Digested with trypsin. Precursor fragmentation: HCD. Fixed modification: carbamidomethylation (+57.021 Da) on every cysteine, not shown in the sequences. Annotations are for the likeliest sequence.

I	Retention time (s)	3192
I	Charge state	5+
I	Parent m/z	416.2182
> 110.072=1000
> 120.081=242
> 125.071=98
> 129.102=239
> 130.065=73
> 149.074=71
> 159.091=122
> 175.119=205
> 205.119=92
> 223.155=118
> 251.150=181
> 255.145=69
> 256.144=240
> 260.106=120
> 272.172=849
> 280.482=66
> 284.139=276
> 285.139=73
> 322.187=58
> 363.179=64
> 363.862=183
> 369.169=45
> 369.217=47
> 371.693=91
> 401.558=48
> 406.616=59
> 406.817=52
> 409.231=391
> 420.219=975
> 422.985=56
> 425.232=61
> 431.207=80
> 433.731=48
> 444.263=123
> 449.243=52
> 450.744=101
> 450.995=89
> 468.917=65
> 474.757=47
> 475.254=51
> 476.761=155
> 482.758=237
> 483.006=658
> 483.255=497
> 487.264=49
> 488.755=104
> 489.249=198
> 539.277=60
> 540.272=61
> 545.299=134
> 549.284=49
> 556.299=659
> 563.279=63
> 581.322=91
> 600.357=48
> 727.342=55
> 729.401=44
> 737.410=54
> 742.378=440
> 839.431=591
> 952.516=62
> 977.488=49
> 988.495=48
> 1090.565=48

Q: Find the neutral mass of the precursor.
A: The m/z less the proton mass (1.00728), all multiplied by 5, is 2076.055 Da.

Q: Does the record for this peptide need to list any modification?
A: Modifications to report: none.

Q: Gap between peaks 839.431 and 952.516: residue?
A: For a gap of 113.085, the match is leucine or isoleucine (L/I), with residue mass 113.084.

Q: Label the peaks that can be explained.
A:
mz,ion
110.072,immonium H
120.081,immonium F
159.091,immonium W
175.119,y1
205.119,y3++
223.155,int LH-CO
251.150,int LH
255.145,y2-NH3
256.144,int PW-CO
260.106,b2
272.172,y2
280.482,y6+++
284.139,int PW
322.187,int ALH
363.179,y5-NH3++
363.862,y8+++
371.693,y5++
401.558,y9+++
409.231,y3
420.219,y6++
425.232,y10+++
431.207,int PWF
444.263,int KMAL
468.917,y11+++
476.761,y7++
539.277,y4-NH3
556.299,y4
563.279,b10++
742.378,y5
839.431,y6
952.516,y7
988.495,b9

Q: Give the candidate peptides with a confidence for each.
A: MQEGVKMALHLPWFHPR
ID confidence: very high, 99%

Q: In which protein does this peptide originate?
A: CUB domain-containing protein 1 (CDCP1, Q9H5V8), residues 188 to 204.

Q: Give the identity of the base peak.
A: At m/z 110.072 the ion is immonium H, which denotes the immonium ion of histidine.

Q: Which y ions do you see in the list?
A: y1, y2, y3, y4, y5, y6, y7, y8, y9, y10 and y11.

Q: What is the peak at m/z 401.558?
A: m/z 401.558 is due to y9+++, that is, the last 9 residues (LHLPWFHPR), charge 3+.